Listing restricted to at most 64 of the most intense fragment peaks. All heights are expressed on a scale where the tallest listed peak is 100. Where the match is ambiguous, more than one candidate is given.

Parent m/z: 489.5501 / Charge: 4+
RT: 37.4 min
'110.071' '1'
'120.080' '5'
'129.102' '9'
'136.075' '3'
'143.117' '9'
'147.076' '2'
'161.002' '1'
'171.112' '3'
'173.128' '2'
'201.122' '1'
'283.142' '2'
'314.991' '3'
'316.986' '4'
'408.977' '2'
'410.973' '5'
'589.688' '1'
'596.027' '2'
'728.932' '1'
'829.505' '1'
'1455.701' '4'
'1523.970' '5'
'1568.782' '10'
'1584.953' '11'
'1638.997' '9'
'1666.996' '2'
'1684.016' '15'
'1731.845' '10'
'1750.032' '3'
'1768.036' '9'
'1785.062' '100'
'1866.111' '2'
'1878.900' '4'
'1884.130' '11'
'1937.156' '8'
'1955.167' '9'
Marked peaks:
- 147.076: y1 +Q
- 728.932: y12++
- 1584.953: y13 +K
- 1684.016: y14 +V
- 1785.062: y15 +T
- 1884.130: y16 +V
- 171.112: b2 +AV
- 1666.996: y14-NH3
- 1768.036: y15-NH3
- 1866.111: y16-H2O
- 143.117: a2
- 1955.167: precursor
- 173.128: internal VT-CO
- 201.122: internal VT
Plausible peptides:
1) AVTVKSAIRRLKELKDQ (fairly confident)
PTMs: none
Molecular formula: C85H155N27O25
Calculated monoisotopic mass: 1954.1687 Da
Explained intensity: 65%
Bond coverage: 6 of 16
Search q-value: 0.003
Precursor neutral mass: 1954.171 Da
Stretches of unproven order: S6-D16

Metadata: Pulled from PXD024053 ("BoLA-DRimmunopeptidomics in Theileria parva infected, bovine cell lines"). The specimen is from Bos taurus. No enzymatic digestion preceded the measurement of these peptides.